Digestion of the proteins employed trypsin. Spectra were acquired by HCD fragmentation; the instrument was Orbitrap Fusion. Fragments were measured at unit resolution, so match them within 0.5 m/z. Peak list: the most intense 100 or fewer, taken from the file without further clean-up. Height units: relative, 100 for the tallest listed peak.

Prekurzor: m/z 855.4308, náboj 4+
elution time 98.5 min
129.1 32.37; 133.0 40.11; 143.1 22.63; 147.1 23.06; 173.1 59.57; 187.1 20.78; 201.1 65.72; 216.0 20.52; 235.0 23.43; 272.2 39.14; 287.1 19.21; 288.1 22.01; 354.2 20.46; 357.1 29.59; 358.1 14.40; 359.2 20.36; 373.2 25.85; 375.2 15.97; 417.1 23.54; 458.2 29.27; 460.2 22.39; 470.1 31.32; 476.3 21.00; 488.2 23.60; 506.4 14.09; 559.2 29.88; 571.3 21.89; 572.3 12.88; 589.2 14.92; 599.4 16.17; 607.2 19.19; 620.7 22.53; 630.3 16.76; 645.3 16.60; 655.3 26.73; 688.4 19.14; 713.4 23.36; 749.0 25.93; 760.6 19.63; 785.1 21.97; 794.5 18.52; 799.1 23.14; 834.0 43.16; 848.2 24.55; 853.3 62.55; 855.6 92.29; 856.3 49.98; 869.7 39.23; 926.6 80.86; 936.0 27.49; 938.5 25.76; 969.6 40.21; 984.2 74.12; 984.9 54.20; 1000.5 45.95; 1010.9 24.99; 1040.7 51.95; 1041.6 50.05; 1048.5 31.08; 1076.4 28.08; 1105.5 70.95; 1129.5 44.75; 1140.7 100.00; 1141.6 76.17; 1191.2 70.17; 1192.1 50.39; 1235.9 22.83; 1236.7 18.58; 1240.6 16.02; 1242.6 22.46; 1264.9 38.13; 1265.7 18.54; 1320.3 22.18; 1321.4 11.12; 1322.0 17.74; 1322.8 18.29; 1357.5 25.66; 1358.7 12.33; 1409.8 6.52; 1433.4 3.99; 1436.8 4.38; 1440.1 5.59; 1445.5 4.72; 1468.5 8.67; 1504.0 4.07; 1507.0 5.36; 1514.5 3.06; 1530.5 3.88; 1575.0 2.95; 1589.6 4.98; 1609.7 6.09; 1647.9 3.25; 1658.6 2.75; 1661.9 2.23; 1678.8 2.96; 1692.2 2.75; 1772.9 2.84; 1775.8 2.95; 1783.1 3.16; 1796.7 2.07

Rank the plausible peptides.
SLAESFAANFTAELDNAGLAHGTVQWFAAPRR
Reliability: confident

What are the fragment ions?
a2 173.1 | b2 201.1 | b3 272.2 | y6^2 359.2 | a4 373.2 | a5 460.2 | b5-18 470.1 | b5 488.2 | b7-18 or y19-18^3 688.4 | y12^2 713.4 | y13^2 749.0 | y22^3 794.5 | y15^2 834.0 | y16^2 869.7 | y17^2 926.6 | y18^2 984.2 | y19^2 1040.7 | y20^2 1105.5 | y21^2 1140.7 | y22^2 1191.2 | y23^2 1264.9 | y24^2 1322.0 | y25^2 1357.5

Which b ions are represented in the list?
b2, b3 and b5.

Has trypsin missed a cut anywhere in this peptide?
1, C-terminal to R31.

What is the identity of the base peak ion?
Peak m/z 1140.7 -> y21^2: the last 21 residues (AELDNAGLAHGTVQWFAAPRR), charge 2+.